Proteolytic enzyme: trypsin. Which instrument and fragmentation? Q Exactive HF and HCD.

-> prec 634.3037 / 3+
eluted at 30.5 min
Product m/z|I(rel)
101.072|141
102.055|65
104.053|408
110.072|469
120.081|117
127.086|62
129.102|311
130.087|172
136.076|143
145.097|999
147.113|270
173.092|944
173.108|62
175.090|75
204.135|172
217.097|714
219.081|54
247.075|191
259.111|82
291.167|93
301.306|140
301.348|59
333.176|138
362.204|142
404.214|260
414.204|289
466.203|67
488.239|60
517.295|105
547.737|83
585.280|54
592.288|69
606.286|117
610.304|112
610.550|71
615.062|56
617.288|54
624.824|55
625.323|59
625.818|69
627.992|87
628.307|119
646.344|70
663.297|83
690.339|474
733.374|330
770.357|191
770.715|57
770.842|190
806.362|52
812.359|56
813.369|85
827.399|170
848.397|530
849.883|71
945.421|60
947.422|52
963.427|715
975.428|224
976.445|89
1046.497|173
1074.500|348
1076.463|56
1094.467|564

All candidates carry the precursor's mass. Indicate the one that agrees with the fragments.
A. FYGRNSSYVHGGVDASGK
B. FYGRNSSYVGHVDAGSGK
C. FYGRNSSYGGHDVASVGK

(A)
How many b and y ions match? 13 for A, 8 for B and 4 for C.

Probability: 99%
Matched peaks:
| m/z | ion |
|---|---|
| 173.09 | y4-NH3++ |
| 690.34 | y8 |
| 110.07 | immonium H |
| 1074.50 | b9 |
| 129.10 | y1-H2O |
| 414.20 | y9++ |
| 147.11 | y1 |
| 975.43 | b8 |
| 770.36 | b14++ |
| 130.09 | y1-NH3 |
| 204.14 | y2 |
| 827.40 | y9 |
| 136.08 | immonium Y |
| 362.20 | y4 |
| 628.31 | precursor-H2O+++ |
| 120.08 | immonium F |
| 606.29 | b10++ |
| 291.17 | y3 |
| 663.30 | b12++ |
| 812.36 | b7 |
| 585.28 | y17+++ |